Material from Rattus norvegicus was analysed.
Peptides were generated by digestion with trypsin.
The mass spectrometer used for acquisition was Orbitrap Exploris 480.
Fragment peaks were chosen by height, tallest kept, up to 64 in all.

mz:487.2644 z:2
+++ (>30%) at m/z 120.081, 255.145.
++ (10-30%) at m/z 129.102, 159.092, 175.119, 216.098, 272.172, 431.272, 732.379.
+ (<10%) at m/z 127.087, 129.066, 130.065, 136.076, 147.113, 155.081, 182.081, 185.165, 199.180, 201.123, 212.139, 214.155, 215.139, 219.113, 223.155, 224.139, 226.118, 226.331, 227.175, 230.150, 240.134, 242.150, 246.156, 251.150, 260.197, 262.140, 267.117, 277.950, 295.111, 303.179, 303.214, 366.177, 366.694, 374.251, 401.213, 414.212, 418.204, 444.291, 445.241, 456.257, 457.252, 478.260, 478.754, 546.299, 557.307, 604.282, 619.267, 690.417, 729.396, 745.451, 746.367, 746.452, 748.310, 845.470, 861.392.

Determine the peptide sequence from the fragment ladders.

The 2+ precursor ion, m/z 487.2644, has neutral mass 972.514 Da.

y series read C-terminus first; origin at water plus a proton (19.018):
y1 147.113: +128.095 = K
y2 303.214: +156.101 = R
y3 374.251: +71.037 = A
y4 431.272: +57.021 = G
y5 546.299: +115.027 = D
y6 732.379: +186.080 = W
y7 845.470: +113.091 = L/I
Delta (MH+ - last y): 128.05 = Q

The peptide that matches is QLWDGARK, with a calculated mass of 972.514 Da. Note that the steps do not separate L from I.

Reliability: near certain
Fragment ions: y1-H2O 129.102; y1 147.113; imm W 159.092; a2 214.155; b2-H2O 224.139; b2 242.150; y2 303.214; y6++ 366.694; y3 374.251; b7++ 414.212; y4 431.272; prec-H2O++ 478.260; prec-NH3++ 478.754; y5 546.299; y6 732.379; y7 845.470